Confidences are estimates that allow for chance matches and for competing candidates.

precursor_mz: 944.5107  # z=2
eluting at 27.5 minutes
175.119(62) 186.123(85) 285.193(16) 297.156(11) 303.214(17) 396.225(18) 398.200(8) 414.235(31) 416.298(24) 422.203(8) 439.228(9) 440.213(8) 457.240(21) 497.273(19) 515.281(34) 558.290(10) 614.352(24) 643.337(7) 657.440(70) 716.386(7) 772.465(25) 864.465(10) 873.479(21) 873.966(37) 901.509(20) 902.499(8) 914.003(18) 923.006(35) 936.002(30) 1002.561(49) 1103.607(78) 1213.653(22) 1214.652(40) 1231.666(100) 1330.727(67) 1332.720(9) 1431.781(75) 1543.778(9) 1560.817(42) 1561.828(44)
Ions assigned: {"175.119": "y1 +R", "303.214": "y2 +K", "416.298": "y3 +L", "657.440": "y5 +QI", "772.465": "y6 +D", "901.509": "y7 +E", "1002.561": "y8 +T", "1103.607": "y9 +T", "1231.666": "y10 +Q", "1330.727": "y11 +V", "1431.781": "y12 +T", "716.386": "y12^2", "1560.817": "y13 +E", "873.479": "y15^2 +GK", "457.240": "b4", "558.290": "b5 +T", "1213.653": "y10-H2O", "864.465": "y15-H2O^2", "439.228": "b4-H2O", "440.213": "b4-NH3", "936.002": "precursor-NH3^2", "186.123": "int(GK)", "1561.828": "y13+i"}
Top candidate: (+43.01)-VGKETVQTTEDQILKR
Confidence: very high, 99%
Formula: C79H138N24O29 | Mass error: +0.4 ppm | Residues whose order the peaks leave open: G2-K3, Q12-I13

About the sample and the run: Sample from Homo sapiens. Sample conditions: material: lung tissue; clinical group: adjacent non-tumor lung; method: label-free LC-MS/MS, Q Exactive, basic reversed-phase fractionation; fraction: bRPLC fraction 08. Enzyme: trypsin. Fragmented using HCD.